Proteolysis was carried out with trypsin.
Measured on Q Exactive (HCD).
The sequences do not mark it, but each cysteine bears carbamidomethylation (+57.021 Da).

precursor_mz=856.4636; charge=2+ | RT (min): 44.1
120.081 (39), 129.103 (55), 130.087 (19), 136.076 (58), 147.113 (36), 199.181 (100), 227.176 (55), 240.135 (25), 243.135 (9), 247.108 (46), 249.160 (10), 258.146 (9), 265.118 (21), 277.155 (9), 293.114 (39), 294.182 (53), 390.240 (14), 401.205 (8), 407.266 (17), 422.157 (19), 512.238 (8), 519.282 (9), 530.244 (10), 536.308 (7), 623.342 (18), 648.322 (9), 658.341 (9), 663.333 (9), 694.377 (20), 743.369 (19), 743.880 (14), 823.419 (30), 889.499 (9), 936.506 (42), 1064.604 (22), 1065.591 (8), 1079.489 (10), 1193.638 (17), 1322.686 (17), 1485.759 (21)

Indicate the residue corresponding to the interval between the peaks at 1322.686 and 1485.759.
The gap amounts to 163.073; the matching residue is tyrosine (Y) at residue mass 163.063.

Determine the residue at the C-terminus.
It is lysine (K).

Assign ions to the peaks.
y1 147.113, y2 294.182, y3 407.266, y4 536.308, y5 623.342, y6 694.377, y7 823.419, y8 936.506, y9 1064.604, y10 1193.638, y11 1322.686, y12 1485.759, b2 227.176, b3 390.240, b4 519.282, b5 648.322, b7 889.499, y1-H2O 129.103, y1-NH3 130.087, y2-NH3 277.155, a2 199.181, int EK-H2O 240.135, int LE 243.135, int EK 258.146, int YE-CO 265.118, int YE 293.114, int LEAS 401.205, int YEE 422.157, Imm-F 120.081, Imm-Y 136.076

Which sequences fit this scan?
LIYEEKLEASELFK
Probability: 0.99

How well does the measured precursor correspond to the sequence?
m/z (calc) = 856.4613; error = +2.7 ppm.

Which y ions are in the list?
y1, y2, y3, y4, y5, y6, y7, y8, y9, y10, y11 and y12.

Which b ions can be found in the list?
b2, b3, b4, b5 and b7.